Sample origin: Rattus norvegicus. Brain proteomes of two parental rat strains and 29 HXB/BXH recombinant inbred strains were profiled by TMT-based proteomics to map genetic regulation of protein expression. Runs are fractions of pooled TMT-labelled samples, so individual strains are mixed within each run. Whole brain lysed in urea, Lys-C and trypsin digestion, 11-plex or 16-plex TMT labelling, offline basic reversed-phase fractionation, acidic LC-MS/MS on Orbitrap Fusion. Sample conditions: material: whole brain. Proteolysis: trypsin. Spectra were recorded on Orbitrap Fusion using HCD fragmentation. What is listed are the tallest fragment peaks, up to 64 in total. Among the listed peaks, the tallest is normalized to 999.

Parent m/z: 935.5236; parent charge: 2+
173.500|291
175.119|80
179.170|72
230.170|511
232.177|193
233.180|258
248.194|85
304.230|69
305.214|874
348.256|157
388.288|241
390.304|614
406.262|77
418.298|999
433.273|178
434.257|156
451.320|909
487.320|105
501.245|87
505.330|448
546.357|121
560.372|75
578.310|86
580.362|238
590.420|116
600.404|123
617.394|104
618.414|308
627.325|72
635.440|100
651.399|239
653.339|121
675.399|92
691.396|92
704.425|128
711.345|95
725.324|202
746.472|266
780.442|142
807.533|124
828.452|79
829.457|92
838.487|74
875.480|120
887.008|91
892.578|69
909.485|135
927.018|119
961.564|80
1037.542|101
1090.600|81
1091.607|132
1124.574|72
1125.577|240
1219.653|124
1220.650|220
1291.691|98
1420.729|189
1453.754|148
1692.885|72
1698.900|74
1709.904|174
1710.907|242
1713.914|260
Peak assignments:
  305.21 whole tag
  390.30 a1
  418.30 b1
  451.32 y1
  487.32 b2-H2O
  505.33 b2
  580.36 y2
  590.42 a3
  600.40 b3-H2O
  618.41 b3
  651.40 y3
  746.47 b4
  780.44 y4
  909.49 y5
  927.02 p-NH3 2+
  961.56 b6
  1037.54 y6
  1090.60 b7
  1124.57 y7
  1219.65 b8
Candidates, best first: {"(+304.21)-ISLQSQEEAEK(+304.21)": "99%"}
PTMs: a TMTpro tag on the N-terminus and a TMTpro tag on K11 | Error: -0.8 ppm